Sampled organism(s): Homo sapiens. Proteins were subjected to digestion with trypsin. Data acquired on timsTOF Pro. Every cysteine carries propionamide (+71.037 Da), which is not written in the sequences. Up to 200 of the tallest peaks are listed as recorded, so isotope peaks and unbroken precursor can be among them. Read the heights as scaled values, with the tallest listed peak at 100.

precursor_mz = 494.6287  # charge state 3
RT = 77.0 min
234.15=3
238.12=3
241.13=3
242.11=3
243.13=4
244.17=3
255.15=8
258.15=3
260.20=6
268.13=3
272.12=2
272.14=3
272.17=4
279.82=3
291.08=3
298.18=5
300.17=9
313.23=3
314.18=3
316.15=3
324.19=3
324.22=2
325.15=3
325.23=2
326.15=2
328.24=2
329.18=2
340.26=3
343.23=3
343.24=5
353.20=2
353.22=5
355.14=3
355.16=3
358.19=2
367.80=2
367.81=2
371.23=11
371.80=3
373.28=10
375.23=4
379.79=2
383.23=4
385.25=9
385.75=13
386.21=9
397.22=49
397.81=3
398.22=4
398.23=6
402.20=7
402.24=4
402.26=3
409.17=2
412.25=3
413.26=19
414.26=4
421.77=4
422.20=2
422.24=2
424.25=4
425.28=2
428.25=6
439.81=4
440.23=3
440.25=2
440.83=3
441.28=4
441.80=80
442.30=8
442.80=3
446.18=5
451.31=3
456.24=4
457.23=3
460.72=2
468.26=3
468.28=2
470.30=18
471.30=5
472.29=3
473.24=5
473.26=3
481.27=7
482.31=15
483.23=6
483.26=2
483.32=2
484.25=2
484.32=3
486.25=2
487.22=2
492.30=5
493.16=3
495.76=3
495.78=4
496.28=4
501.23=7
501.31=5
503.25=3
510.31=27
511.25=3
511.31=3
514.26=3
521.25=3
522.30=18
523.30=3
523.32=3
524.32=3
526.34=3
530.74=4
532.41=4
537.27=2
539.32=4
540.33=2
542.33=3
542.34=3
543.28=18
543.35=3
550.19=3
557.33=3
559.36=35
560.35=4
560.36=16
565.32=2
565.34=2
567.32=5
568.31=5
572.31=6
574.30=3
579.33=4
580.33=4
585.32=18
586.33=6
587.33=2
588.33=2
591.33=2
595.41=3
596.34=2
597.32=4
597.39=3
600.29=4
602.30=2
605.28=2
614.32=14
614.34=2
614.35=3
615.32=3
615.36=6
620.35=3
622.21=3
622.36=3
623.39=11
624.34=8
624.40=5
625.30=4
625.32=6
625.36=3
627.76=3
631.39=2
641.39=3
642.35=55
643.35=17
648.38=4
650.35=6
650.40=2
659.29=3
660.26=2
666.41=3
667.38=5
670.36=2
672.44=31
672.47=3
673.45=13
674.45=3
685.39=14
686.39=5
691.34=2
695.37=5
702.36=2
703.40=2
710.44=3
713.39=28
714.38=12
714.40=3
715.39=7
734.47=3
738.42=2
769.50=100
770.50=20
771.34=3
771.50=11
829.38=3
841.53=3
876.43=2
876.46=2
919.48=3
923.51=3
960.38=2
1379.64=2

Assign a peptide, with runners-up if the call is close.
KELVDGAPLWLLK
Reliability: very strong, 99%

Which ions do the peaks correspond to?
260.20,y2
373.28,y3
559.36,y4
672.44,y5
769.50,y6
385.25,y6 2+
371.23,b3
470.30,b4
585.32,b5
642.35,b6
713.39,b7
923.51,b9
542.33,y4-NH3
412.25,y7-NH3 2+
353.22,b3-H2O
567.32,b5-H2O
624.34,b6-H2O
625.32,b6-NH3
695.37,b7-H2O
343.23,a3
442.30,a4
557.33,a5
614.35,a6
685.39,a7
272.12,int. VDG
397.22,int. PLW
413.26,int. LWL
457.23,int. ELVD
468.26,int. APLW
510.31,int. PLWL
526.34,int. LWLL
623.39,int. PLWLL
398.23,int. PLW iso1
414.26,int. LWL iso1
471.30,b4 iso1
560.36,y4 iso1
586.33,b5 iso1
587.33,b5 iso2
624.40,int. PLWLL iso1
643.35,b6 iso1
673.45,y5 iso1
674.45,y5 iso2
686.39,a7 iso1
770.50,y6 iso1
771.50,y6 iso2